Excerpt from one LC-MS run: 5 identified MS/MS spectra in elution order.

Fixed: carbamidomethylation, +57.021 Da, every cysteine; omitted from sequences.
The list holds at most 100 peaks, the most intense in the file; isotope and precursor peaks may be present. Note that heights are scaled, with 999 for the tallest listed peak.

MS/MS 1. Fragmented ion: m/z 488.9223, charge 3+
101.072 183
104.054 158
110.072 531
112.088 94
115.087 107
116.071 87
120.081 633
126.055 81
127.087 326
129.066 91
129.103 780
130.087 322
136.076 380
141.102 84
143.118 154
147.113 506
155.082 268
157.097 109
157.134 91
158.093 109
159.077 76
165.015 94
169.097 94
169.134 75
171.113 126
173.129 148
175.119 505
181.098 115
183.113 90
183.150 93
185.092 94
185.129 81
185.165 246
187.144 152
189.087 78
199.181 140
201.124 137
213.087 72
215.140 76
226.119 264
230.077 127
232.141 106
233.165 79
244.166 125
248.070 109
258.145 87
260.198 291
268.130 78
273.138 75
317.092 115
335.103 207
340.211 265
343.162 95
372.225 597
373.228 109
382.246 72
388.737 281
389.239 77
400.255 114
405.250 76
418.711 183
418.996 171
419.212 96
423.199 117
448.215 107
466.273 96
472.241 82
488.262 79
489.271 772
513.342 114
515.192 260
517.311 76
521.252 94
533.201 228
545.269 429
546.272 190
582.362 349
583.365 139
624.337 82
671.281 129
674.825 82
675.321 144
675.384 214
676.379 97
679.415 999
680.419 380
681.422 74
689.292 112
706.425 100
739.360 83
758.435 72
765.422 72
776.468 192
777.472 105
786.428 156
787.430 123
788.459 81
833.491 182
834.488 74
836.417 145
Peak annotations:
m/z 147.11: y1
m/z 372.23: y3
m/z 582.36: y5
m/z 679.42: y6
m/z 340.21: y6²⁺
m/z 776.47: y7
m/z 388.74: y7²⁺
m/z 833.49: y8
m/z 517.31: y10²⁺
m/z 248.07: b2
m/z 335.10: b3
m/z 533.20: b5
m/z 689.29: b7
m/z 129.10: y1-H2O
m/z 130.09: y1-NH3
m/z 258.15: y2-NH3
m/z 317.09: b3-H2O
m/z 515.19: b5-H2O
m/z 671.28: b7-H2O
m/z 405.25: int PPPL
m/z 101.07: immonium Q
m/z 373.23: y3 M+1
m/z 389.24: y7²⁺ M+1
m/z 583.37: y5 M+1
m/z 680.42: y6 M+1
m/z 681.42: y6 M+2
m/z 777.47: y7 M+1
m/z 834.49: y8 M+1
First choice: CSSPTVGPPPLPQK (99%)
Calculated mass: 1463.7443 Da
Precursor mass error: +0.6 ppm
From protein: Liprin-beta-2 (PPFIBP2, Q8ND30)
Organism: Homo sapiens

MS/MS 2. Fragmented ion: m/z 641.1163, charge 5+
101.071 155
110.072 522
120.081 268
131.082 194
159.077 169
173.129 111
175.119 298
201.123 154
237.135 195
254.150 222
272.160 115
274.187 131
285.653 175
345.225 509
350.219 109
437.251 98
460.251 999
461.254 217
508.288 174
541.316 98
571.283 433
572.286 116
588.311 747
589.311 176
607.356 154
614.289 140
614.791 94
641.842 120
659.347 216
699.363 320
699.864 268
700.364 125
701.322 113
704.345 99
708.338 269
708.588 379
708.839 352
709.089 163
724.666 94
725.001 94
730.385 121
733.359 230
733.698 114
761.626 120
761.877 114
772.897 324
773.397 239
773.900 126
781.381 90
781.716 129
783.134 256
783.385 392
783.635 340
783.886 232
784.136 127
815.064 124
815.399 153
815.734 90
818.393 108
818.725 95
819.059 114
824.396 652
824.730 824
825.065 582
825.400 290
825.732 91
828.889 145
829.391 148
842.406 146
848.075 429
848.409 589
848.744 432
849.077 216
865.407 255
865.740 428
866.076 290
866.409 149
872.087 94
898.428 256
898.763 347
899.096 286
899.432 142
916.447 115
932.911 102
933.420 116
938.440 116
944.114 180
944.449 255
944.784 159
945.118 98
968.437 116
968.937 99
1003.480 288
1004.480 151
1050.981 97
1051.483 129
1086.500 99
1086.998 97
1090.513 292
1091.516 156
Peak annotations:
m/z 175.12: y1
m/z 274.19: y2
m/z 345.23: y3
m/z 460.25: y4
m/z 588.31: y5
m/z 659.35: y6
m/z 730.39: y7
m/z 916.45: y9
m/z 1003.48: y10
m/z 1090.51: y11
m/z 614.29: y12²⁺
m/z 828.89: y16²⁺
m/z 865.41: y24³⁺
m/z 898.43: y25³⁺
m/z 944.11: y26³⁺
m/z 159.08: b2
m/z 272.16: b3
m/z 508.29: b5
m/z 607.36: b6
m/z 699.36: b13²⁺
m/z 772.90: b14²⁺
m/z 733.36: b20³⁺
m/z 781.38: b22³⁺
m/z 824.40: b23³⁺
m/z 848.08: b24³⁺
m/z 571.28: y5-NH3
m/z 285.65: y5-H2O²⁺
m/z 842.41: y8-NH3
m/z 254.15: b3-H2O
m/z 131.08: a2
m/z 173.13: int SL-CO
m/z 201.12: int SL
m/z 237.14: int VH
m/z 350.22: int LVH
m/z 437.25: int SLVH
m/z 101.07: immonium Q
m/z 110.07: immonium H
m/z 120.08: immonium F
m/z 461.25: y4 M+1
m/z 572.29: y5-NH3 M+1
m/z 589.31: y5 M+1
m/z 614.79: y12²⁺ M+1
m/z 699.86: b13²⁺ M+1
m/z 700.36: b13²⁺ M+2
m/z 733.70: b20³⁺ M+1
m/z 773.40: b14²⁺ M+1
m/z 773.90: b14²⁺ M+2
m/z 781.72: b22³⁺ M+1
m/z 824.73: b23³⁺ M+1
m/z 825.07: b23³⁺ M+2
m/z 825.40: b23³⁺ M+3
m/z 829.39: y16²⁺ M+1
m/z 848.41: b24³⁺ M+1
m/z 848.74: b24³⁺ M+2
m/z 849.08: b24³⁺ M+3
m/z 865.74: y24³⁺ M+1
m/z 866.08: y24³⁺ M+2
m/z 866.41: y24³⁺ M+3
m/z 898.76: y25³⁺ M+1
m/z 899.10: y25³⁺ M+2
m/z 899.43: y25³⁺ M+3
m/z 944.45: y26³⁺ M+1
m/z 944.78: y26³⁺ M+2
m/z 945.12: y26³⁺ M+3
m/z 1004.48: y10 M+1
m/z 1091.52: y11 M+1
First choice: ASLVHVGSRPYTEFPFGQHSSGEAAQDAVR at M+1 (90%)
Calculated mass: 3199.5435 Da
From protein: von Willebrand factor A domain-containing protein 1 (VWA1, Q6PCB0)
Organism: Homo sapiens

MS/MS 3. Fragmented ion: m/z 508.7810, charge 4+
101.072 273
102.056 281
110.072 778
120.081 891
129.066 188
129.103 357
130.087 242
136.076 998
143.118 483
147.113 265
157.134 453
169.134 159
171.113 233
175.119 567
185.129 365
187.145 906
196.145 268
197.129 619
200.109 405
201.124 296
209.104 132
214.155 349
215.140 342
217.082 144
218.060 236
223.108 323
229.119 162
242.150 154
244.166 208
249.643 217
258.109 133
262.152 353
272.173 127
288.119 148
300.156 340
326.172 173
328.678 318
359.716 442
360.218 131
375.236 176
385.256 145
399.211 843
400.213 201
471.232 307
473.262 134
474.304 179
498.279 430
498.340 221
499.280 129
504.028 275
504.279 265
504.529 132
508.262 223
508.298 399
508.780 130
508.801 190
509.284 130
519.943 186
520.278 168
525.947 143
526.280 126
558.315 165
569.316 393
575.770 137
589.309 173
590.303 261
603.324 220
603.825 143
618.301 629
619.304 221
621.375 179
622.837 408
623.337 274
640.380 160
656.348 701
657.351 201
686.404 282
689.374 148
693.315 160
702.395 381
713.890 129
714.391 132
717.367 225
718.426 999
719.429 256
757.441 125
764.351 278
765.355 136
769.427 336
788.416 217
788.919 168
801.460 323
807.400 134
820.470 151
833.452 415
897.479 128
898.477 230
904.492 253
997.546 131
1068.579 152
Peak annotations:
m/z 175.12: y1
m/z 262.15: y2
m/z 399.21: y3
m/z 200.11: y3²⁺
m/z 498.28: y4
m/z 249.64: y4²⁺
m/z 569.32: y5
m/z 656.35: y6
m/z 328.68: y6²⁺
m/z 769.43: y7
m/z 898.48: y8
m/z 997.55: y9
m/z 1068.58: y10
m/z 603.32: y11²⁺
m/z 788.42: y14²⁺
m/z 525.95: y14³⁺
m/z 242.15: b2
m/z 326.17: b3-NH3
m/z 473.26: b8-H2O²⁺
m/z 558.32: b10-H2O²⁺
m/z 622.84: b11-H2O²⁺
m/z 101.07: a1
m/z 214.16: a2
m/z 504.03: precursor-H2O⁴⁺
m/z 504.28: precursor-NH3⁴⁺
m/z 300.16: int AVE
m/z 102.06: immonium E
m/z 110.07: immonium H
m/z 400.21: y3 M+1
m/z 499.28: y4 M+1
m/z 504.53: precursor-NH3⁴⁺ M+1
m/z 526.28: y14³⁺ M+1
m/z 603.83: y11²⁺ M+1
m/z 623.34: b11-H2O²⁺ M+1
m/z 657.35: y6 M+1
m/z 788.92: y14²⁺ M+1
First choice: QLTLEQLHAVEISAVHSR at M+1 (90%)
Calculated mass: 2030.0909 Da
From protein: Tudor-interacting repair regulator protein (NUDT16L1, Q9BRJ7)
Organism: Homo sapiens

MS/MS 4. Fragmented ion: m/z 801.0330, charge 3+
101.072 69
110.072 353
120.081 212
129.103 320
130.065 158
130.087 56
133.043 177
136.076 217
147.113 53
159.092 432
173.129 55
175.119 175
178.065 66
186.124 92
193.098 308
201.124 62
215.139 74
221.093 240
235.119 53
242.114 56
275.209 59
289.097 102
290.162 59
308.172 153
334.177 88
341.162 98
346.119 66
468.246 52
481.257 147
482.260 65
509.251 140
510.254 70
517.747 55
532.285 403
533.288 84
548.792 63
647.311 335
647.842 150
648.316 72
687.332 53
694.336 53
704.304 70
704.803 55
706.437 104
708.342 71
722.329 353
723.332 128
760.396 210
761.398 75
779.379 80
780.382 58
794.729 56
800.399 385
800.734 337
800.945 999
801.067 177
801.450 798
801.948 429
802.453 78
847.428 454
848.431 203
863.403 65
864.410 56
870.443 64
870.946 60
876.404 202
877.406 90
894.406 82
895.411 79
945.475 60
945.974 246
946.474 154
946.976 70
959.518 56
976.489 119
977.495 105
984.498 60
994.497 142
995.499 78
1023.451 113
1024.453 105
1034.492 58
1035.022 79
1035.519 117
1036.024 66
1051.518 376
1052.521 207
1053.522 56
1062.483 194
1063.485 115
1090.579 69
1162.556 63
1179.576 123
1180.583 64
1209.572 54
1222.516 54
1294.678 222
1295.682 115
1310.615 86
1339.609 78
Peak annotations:
m/z 175.12: y1
m/z 532.29: y6
m/z 647.31: y7
m/z 760.40: y8
m/z 847.43: y9
m/z 994.50: y10
m/z 1051.52: y11
m/z 1179.58: y12
m/z 1339.61: y13
m/z 308.17: b3
m/z 722.33: b7
m/z 876.40: b9
m/z 1062.48: b10
m/z 1222.52: b11
m/z 704.30: b13²⁺
m/z 976.49: y10-H2O
m/z 1034.49: y11-NH3
m/z 517.75: y11-NH3²⁺
m/z 1162.56: y12-NH3
m/z 290.16: b3-H2O
m/z 694.34: a7
m/z 173.13: int SL-CO
m/z 201.12: int SL
m/z 235.12: int HP
m/z 289.10: int CQ
m/z 341.16: int PGW
m/z 346.12: int CQG
m/z 101.07: immonium Q
m/z 110.07: immonium H
m/z 120.08: immonium F
m/z 133.04: immonium C(cam)
m/z 159.09: immonium W
m/z 533.29: y6 M+1
m/z 648.32: y7 M+1
m/z 704.80: b13²⁺ M+1
m/z 723.33: b7 M+1
m/z 761.40: y8 M+1
m/z 848.43: y9 M+1
m/z 877.41: b9 M+1
m/z 977.50: y10-H2O M+1
m/z 995.50: y10 M+1
m/z 1052.52: y11 M+1
m/z 1053.52: y11 M+2
m/z 1063.49: b10 M+1
m/z 1180.58: y12 M+1
First choice: GIHPEGMPGWCQGFSLDGGSGVR (99%)
Calculated mass: 2400.0739 Da
Precursor mass error: +1.3 ppm
From protein: Intermembrane lipid transfer protein VPS13D (VPS13D, Q5THJ4)
Organism: Homo sapiens

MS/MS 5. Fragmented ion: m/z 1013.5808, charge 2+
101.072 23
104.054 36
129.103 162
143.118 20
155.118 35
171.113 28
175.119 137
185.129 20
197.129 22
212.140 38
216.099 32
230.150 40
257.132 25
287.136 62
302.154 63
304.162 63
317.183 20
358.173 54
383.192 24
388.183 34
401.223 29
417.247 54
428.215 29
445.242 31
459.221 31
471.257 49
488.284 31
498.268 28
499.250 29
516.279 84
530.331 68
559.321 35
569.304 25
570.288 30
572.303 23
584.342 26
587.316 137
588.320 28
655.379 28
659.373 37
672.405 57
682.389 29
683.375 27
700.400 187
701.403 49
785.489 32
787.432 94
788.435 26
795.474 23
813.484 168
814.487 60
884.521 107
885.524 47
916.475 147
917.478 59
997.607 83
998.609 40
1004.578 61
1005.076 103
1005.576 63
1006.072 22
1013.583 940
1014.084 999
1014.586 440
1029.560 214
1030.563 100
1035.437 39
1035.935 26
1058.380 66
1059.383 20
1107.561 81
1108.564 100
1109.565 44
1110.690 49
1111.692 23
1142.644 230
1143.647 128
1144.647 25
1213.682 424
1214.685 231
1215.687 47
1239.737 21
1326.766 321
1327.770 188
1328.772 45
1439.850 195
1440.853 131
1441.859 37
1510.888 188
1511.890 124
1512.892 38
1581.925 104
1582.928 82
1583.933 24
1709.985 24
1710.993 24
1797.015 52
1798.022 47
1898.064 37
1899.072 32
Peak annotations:
m/z 175.12: y1
m/z 304.16: y2
m/z 417.25: y3
m/z 530.33: y4
m/z 659.37: y5
m/z 787.43: y6
m/z 916.48: y7
m/z 1029.56: y8
m/z 1142.64: y9
m/z 1213.68: y10
m/z 1326.77: y11
m/z 1439.85: y12
m/z 1510.89: y13
m/z 1581.93: y14
m/z 1709.99: y15
m/z 1797.02: y16
m/z 1898.06: y17
m/z 230.15: b2
m/z 317.18: b3
m/z 445.24: b4
m/z 516.28: b5
m/z 587.32: b6
m/z 700.40: b7
m/z 813.48: b8
m/z 884.52: b9
m/z 997.61: b10
m/z 1110.69: b11
m/z 1239.74: b12
m/z 287.14: y2-NH3
m/z 655.38: y11-NH3²⁺
m/z 212.14: b2-H2O
m/z 428.22: b4-NH3
m/z 498.27: b5-H2O
m/z 499.25: b5-NH3
m/z 569.30: b6-H2O
m/z 570.29: b6-NH3
m/z 682.39: b7-H2O
m/z 683.38: b7-NH3
m/z 795.47: b8-H2O
m/z 488.28: a5
m/z 559.32: a6
m/z 672.41: a7
m/z 785.49: a8
m/z 1004.58: precursor-H2O²⁺
m/z 1005.08: precursor-NH3²⁺
m/z 1013.58: precursor²⁺
m/z 185.13: int AL
m/z 216.10: int SQ
m/z 358.17: int SQAA
m/z 388.18: int TSQA
m/z 101.07: immonium Q
m/z 588.32: b6 M+1
m/z 701.40: b7 M+1
m/z 788.44: y6 M+1
m/z 814.49: b8 M+1
m/z 885.52: b9 M+1
m/z 917.48: y7 M+1
m/z 998.61: b10 M+1
m/z 1005.58: precursor-NH3²⁺ M+1
m/z 1006.07: precursor-NH3²⁺ M+2
m/z 1014.08: precursor²⁺ M+1
m/z 1014.59: precursor²⁺ M+2
m/z 1030.56: y8 M+1
m/z 1111.69: b11 M+1
m/z 1143.65: y9 M+1
m/z 1144.65: y9 M+2
m/z 1214.69: y10 M+1
m/z 1215.69: y10 M+2
m/z 1327.77: y11 M+1
m/z 1328.77: y11 M+2
m/z 1440.85: y12 M+1
m/z 1441.86: y12 M+2
m/z 1511.89: y13 M+1
m/z 1512.89: y13 M+2
m/z 1582.93: y14 M+1
m/z 1583.93: y14 M+2
m/z 1710.99: y15 M+1
m/z 1798.02: y16 M+1
m/z 1899.07: y17 M+1
First choice: KTSQAALLALLEQELIER (99%)
Calculated mass: 2025.1470 Da
Precursor mass error: +0.0 ppm
From protein: Serine/threonine-protein phosphatase 4 regulatory subunit 1 (PPP4R1, Q8TF05)
Organism: Homo sapiens

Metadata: Taxonomy: Homo sapiens. Conditions of this sample: material: bladder tissue; method: LC-MS/MS, Q Exactive HF. Proteolysis was carried out with trypsin. Fragmentation technique: HCD.